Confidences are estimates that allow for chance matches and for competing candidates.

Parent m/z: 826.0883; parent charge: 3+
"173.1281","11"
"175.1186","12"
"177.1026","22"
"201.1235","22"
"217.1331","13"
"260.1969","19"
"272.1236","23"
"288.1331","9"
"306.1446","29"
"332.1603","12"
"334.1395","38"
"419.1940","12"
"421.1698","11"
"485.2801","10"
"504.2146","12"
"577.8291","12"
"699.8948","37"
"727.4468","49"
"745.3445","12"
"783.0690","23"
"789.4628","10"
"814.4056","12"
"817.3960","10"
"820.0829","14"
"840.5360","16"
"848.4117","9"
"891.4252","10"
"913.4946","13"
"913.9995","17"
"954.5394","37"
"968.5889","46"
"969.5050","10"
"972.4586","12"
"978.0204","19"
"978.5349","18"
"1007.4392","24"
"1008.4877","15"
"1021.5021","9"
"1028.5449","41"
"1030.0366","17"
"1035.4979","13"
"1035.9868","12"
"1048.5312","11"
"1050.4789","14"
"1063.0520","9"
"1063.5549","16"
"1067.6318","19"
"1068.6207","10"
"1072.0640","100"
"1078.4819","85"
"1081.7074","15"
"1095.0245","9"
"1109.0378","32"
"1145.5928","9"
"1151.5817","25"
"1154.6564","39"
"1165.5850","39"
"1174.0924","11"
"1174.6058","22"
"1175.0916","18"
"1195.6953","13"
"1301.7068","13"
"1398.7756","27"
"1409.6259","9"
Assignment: (ac)-SGFSTEERAAPFSLEYRVFLK, high, 99%
Formula: C114H170N28O34 | Precursor mass error: -0.1 ppm | Cleavages seen: 15 of 20 | Protein match: Inorganic pyrophosphatase (PPA1, Q15181) | Protein positions: 2-22 | Protein's organism: Homo sapiens | Measured neutral mass: 2475.243 Da
Explained peaks: internal-SL-CO = 173.1281; internal-SL = 201.1235; y2 = 260.1969; a3 = 306.1446; internal-PFS = 332.1603; b3 = 334.1395; b4 = 421.1698; b5-H2O = 504.2146; y9++ = 577.8291; y11++ = 699.8948; y20+++ = 783.0690; parent-H2O+++ = 820.0829; y15++ = 913.4946; y15++ isotope = 913.9995; y7 = 954.5394; y16-NH3++ = 969.5050; y16++ = 978.0204; b9 = 1007.4392; y17++ = 1028.5449; b18++ = 1035.4979; a10 = 1050.4789; y18-H2O++ = 1063.0520; y18-NH3++ = 1063.5549; y8 = 1067.6318; y18++ = 1072.0640; b10 = 1078.4819; b19++ = 1109.0378; y19++ = 1145.5928; y9 = 1154.6564; b20++ = 1165.5850; y20++ = 1174.0924; y10 = 1301.7068; y11 = 1398.7756; b13 = 1409.6259

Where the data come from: Organism: Homo sapiens. Recorded for this sample: strain: HEK293; material: cell lysate; extract: GFP-Trap affinity pull-down. The digesting enzyme was trypsin. MS instrument: Q Exactive HF-X | fragmentation: HCD.